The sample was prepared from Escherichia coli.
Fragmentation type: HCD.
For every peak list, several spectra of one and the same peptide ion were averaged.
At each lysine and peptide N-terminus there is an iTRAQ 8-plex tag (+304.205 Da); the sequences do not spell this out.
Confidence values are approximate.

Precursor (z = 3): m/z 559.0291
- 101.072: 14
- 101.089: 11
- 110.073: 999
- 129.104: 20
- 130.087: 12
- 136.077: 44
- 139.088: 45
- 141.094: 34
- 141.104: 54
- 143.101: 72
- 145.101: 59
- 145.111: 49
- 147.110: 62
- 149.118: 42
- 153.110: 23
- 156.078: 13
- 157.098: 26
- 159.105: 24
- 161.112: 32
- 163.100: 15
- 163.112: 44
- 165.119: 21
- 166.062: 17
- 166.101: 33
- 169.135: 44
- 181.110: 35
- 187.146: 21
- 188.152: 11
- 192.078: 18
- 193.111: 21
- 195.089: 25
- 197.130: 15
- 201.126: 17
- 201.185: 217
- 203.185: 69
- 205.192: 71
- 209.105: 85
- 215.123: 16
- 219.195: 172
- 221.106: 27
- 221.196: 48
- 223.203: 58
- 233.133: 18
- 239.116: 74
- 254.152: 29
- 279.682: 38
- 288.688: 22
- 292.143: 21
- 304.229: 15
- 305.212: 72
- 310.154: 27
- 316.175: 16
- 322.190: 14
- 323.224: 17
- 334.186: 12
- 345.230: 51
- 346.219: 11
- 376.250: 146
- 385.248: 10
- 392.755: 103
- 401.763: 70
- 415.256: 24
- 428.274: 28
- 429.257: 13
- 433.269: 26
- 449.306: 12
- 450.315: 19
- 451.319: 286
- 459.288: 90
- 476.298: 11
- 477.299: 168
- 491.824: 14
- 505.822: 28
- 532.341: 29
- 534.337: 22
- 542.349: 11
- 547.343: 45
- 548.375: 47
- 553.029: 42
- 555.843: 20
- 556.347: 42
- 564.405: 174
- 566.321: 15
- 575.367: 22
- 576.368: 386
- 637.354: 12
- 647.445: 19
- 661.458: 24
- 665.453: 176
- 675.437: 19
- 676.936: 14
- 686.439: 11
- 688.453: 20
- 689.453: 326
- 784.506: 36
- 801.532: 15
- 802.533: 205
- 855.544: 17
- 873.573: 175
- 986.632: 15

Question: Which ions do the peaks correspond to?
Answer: 451.319 = y1 +K, 564.405 = y2 +I, 665.453 = y3 +T, 401.763 = y4++ +H, 986.632 = y6 +LA, 376.250 = b1 +A, 477.299 = b2 +T, 576.368 = b3 +V, 689.453 = b4 +I, 802.533 = b5 +L, 873.573 = b6 +A, 505.822 = b7++ +H, 556.347 = b8++ +T, 647.445 = y3-H2O, 784.506 = y4-H2O, 392.755 = y4-H2O++, 428.274 = y5-H2O++, 459.288 = b2-H2O, 547.343 = b8-H2O++, 449.306 = a2, 548.375 = a3, 661.458 = a4, 553.029 = p-H2O+++, 181.110 = internal-AH-CO, 201.126 = internal-TV, 209.105 = internal-AH, 221.106 = internal-HT-H2O, 239.116 = internal-HT, 292.143 = internal-AHT-H2O, 310.154 = internal-AHT, 322.190 = internal-LAH, 110.073 = Imm-H, 305.212 = tag ion

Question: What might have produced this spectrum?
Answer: ATVILAHTIK
ID confidence: 0.99
Not ruled out: nothing close

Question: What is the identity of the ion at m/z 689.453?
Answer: m/z 689.453 is identified as b4, representing the first 4 residues (ATVI), charge 1+.

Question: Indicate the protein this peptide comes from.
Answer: Pyruvate dehydrogenase E1 component (aceE, P0AFG8), residues 384 to 393.

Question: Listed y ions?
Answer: y1, y2, y3, y4 and y6.

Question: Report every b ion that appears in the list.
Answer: b1, b2, b3, b4, b5, b6, b7 and b8.